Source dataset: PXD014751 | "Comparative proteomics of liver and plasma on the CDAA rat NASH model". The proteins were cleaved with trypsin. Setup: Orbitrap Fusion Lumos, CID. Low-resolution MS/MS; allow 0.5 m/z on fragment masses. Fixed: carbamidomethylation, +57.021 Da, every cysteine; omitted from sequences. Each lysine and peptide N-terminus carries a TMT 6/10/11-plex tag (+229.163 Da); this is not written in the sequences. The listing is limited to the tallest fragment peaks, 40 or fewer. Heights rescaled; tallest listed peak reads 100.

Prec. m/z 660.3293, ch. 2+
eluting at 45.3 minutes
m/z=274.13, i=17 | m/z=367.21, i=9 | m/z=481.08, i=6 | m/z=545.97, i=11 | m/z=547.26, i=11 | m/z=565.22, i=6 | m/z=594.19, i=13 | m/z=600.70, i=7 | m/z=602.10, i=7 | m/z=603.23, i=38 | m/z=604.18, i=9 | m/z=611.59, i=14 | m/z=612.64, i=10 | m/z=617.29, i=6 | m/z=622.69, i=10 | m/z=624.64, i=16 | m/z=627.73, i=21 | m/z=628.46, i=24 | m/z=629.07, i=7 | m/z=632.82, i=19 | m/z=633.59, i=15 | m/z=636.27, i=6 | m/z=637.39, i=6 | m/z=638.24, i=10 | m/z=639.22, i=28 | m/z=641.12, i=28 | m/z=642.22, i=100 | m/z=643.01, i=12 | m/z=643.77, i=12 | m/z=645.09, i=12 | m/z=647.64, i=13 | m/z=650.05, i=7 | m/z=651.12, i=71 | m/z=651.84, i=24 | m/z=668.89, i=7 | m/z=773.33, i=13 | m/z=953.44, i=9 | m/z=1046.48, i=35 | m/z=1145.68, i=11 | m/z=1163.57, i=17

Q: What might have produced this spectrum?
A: HNYEGSEVR, fairly confident

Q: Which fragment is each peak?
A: y2 (274.13), b1 (367.21), y5 (547.26), precursor-H2O 2+ (651.12), b4 (773.33), y8 (953.44), b7 (1046.48), b8 (1145.68)

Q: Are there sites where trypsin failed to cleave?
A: Missed sites: 0.

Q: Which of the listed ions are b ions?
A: b1, b4, b7 and b8.